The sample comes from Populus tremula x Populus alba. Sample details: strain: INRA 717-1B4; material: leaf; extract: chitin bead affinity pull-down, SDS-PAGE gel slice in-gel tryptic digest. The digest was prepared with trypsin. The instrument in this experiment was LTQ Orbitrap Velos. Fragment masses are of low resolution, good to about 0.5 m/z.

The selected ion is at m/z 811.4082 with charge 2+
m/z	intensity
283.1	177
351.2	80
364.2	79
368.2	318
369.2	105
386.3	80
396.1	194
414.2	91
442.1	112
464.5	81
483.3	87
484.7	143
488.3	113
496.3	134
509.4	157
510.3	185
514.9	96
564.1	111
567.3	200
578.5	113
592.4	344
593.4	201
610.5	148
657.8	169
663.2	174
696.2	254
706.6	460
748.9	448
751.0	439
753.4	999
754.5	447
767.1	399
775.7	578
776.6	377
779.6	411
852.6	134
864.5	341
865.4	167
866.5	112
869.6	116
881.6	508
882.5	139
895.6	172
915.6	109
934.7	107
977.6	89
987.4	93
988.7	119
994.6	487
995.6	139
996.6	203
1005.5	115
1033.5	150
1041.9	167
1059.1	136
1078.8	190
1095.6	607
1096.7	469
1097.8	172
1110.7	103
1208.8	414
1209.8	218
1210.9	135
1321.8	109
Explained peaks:
| m/z | ion |
|---|---|
| 496.3 | y4 |
| 567.3 | y5 |
| 753.4 | y7 |
| 881.6 | y8 |
| 994.6 | y9 |
| 1095.6 | y10 |
| 1208.8 | y11 |
| 1321.8 | y12 |
| 414.2 | b4 |
| 869.6 | b8 |
| 864.5 | y8-NH3 |
| 283.1 | b3-H2O |
| 509.4 | b5-H2O |
| 510.3 | b5-NH3 |
| 852.6 | b8-NH3 |
| 386.3 | a4 |
| 754.5 | y7 M+1 |
| 865.4 | y8-NH3 M+1 |
| 882.5 | y8 M+1 |
| 995.6 | y9 M+1 |
| 1096.7 | y10 M+1 |
| 1209.8 | y11 M+1 |
Interpretation: EGNILTLQGEAM(ox)TTK [99%]
Share of listed intensity explained: 44% | Measured neutral mass: 1620.802 Da | Residues the ladder does not order: E1-N3, G9-E10, M12-K15